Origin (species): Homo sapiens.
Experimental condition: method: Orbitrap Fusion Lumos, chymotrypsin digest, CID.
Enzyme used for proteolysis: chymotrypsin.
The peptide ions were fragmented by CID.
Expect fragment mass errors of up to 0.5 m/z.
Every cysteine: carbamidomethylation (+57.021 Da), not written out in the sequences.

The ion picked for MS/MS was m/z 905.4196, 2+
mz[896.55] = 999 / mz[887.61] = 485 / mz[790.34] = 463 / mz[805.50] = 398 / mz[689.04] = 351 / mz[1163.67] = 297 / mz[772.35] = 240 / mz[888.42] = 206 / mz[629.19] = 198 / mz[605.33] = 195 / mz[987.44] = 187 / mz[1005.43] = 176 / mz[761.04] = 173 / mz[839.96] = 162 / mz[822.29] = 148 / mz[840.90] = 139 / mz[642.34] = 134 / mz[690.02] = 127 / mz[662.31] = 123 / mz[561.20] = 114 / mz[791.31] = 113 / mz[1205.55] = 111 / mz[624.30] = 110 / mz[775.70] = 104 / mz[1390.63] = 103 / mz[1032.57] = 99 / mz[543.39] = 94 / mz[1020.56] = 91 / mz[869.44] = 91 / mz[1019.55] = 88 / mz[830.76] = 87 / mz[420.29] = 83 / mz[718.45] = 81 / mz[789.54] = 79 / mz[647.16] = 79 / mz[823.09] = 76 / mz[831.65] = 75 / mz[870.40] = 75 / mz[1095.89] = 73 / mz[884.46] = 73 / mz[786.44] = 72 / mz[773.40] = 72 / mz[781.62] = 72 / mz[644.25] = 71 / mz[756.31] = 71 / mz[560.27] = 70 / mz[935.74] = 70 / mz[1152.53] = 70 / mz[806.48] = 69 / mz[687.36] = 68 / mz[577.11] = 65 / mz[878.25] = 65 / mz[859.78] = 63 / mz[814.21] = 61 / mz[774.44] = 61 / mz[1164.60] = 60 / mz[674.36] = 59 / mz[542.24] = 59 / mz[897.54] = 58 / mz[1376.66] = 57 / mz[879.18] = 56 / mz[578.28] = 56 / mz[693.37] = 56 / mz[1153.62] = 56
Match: ECGANDMKVSLGKCQL
Chance of being right: 0.99
Modifications: only the fixed ones
Elemental formula: C72H124N22O26S3
Precursor mass error: +1.5 ppm
Cleavages seen: 8 of 15
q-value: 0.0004
Protein match: Uromodulin (UMOD, P07911)
Protein positions: 334-349
Residues whose order the peaks leave open: E1-C2, G3-D6, K8-V9, G12-K13, C14-Q15
Explained peaks: 420.29: y3 | 605.33: y5 | 629.19: b6-H2O | 647.16: b6 | 718.45: y6 | 761.04: y14 2+ | 805.50: y7 | 806.48: y7 isotope | 839.96: b15 2+ | 896.55: prec-H2O 2+ | 987.44: b9-H2O | 1005.43: b9 | 1032.57: y9 | 1163.67: y10 | 1164.60: y10 isotope | 1205.55: b11 | 1390.63: b13